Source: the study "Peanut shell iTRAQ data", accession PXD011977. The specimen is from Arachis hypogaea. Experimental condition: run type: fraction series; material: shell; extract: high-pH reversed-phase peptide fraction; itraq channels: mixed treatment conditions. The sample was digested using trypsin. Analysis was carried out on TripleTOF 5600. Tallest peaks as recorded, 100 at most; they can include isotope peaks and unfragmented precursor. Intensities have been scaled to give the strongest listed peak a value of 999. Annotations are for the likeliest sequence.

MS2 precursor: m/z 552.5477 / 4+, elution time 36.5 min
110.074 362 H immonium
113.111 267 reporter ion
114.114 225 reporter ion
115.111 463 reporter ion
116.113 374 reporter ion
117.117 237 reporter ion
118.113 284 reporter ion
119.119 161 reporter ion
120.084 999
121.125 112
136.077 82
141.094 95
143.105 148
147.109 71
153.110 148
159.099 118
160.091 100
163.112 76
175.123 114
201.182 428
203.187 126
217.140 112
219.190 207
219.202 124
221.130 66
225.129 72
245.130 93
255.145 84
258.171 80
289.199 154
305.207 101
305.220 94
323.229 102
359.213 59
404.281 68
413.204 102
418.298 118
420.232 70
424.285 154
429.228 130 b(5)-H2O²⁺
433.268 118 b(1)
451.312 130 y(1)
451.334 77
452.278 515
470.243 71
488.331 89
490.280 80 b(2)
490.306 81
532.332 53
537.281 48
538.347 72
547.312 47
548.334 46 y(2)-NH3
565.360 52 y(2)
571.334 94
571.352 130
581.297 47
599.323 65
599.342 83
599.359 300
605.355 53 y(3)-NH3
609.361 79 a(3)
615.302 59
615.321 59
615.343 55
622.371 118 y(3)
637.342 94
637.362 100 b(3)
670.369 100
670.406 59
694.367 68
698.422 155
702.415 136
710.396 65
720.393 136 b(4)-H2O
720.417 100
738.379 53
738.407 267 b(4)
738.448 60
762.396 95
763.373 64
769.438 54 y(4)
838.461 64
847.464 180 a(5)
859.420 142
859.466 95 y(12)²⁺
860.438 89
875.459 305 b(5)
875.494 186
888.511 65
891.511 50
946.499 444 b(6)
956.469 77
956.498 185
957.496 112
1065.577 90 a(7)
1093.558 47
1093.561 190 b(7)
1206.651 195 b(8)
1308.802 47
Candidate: [+304.2054]-QGFTHAFLMTFGNK[+304.2054]
Posterior probability: 0.80
Next best: [+304.2054]-QGFTHAFLMTFNGK[+304.2054] (confidence 0.15)